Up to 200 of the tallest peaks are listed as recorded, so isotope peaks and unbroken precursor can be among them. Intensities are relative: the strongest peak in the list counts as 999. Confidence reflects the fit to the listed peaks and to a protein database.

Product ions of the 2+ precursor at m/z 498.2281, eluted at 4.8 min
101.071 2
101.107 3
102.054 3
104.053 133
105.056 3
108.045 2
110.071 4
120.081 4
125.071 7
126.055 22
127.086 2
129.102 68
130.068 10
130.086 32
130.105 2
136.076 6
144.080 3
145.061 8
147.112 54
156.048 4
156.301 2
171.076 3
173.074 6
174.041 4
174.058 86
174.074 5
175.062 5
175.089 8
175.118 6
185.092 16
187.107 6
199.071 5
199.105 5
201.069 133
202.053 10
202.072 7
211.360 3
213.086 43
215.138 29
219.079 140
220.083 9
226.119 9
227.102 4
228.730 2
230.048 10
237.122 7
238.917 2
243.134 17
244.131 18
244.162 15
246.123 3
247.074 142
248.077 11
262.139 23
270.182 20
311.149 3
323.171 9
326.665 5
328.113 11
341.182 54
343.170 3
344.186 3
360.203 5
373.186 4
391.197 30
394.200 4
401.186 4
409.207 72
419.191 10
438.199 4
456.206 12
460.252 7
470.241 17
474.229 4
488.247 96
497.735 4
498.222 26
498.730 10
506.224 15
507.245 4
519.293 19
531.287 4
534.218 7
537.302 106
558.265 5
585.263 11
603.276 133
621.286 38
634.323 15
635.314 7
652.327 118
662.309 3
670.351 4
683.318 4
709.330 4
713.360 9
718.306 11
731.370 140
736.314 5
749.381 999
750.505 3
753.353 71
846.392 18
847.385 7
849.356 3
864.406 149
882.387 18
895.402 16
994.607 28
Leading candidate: MDPDKFDK [0.99]
Mods: none | Calculated mass: 994.4430 Da | Explained intensity: 76% | Backbone bonds with an ion: 7 of 7 | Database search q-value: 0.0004 | Neutral mass: 994.442 Da | Order taken from the database: none
Peak annotations: immonium K 101.107 | immonium M 104.053 | immonium M 13C 105.056 | immonium F 120.081 | y1-H2O 129.102 | y1-NH3 130.086 | y1-H2O 13C 130.105 | y1 147.112 | internal DP-CO 185.092 | internal DP 213.086 | a2 219.079 | a2 13C 220.083 | y2-H2O 244.131 | b2 247.074 | b2 13C 248.077 | y2 262.139 | y5^2 326.665 | internal DPD 328.113 | internal PDK 341.182 | y3-H2O 391.197 | y3 409.207 | internal DPDK 456.206 | internal PDKF 488.247 | internal DKFD 506.224 | y4-H2O 519.293 | y4 537.302 | internal PDKFD 603.276 | y5-H2O 634.323 | y5 652.327 | y6-H2O 731.370 | y6 749.381 | y7-H2O 846.392 | y7-NH3 847.385 | y7 864.406

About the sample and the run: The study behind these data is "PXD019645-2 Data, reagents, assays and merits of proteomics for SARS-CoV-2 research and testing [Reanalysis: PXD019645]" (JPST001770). Digestion protease: trypsin. The mass spectrometer used for acquisition was Orbitrap Fusion Lumos.